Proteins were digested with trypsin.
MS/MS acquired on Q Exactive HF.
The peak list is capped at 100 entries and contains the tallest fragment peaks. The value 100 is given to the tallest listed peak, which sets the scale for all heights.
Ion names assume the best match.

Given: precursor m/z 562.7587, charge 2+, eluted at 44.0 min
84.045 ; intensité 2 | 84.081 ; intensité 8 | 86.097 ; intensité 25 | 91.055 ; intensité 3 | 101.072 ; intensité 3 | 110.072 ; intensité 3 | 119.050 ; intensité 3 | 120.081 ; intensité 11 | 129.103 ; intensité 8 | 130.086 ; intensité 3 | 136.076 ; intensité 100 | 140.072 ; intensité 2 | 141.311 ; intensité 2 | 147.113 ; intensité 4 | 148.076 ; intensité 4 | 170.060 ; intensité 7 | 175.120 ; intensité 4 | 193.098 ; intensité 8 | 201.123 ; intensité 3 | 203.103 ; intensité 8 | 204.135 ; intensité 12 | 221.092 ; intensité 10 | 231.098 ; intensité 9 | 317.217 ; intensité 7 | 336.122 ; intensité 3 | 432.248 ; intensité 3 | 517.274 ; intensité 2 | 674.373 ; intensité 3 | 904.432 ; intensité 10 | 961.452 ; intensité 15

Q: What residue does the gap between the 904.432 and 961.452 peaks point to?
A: Measured gap 57.020 versus residue mass 57.021: a match to glycine (G).

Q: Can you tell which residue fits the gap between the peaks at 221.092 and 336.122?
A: It works out to 115.030, which fits aspartate (D) (residue mass 115.027).

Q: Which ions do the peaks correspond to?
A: 84.05 [immonium E-18], 84.08 [immonium K-17], 86.10 [immonium L/I], 129.10 [y1-18], 130.09 [y1-17], 136.08 [immonium Y], 147.11 [y1], 193.10 [a2], 204.14 [y2], 221.09 [b2], 317.22 [y3], 336.12 [b3], 432.25 [y4], 674.37 [y6], 904.43 [y8], 961.45 [y9]

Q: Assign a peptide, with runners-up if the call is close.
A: YGDDIEDLGK
Confidence: 99%
Also possible: none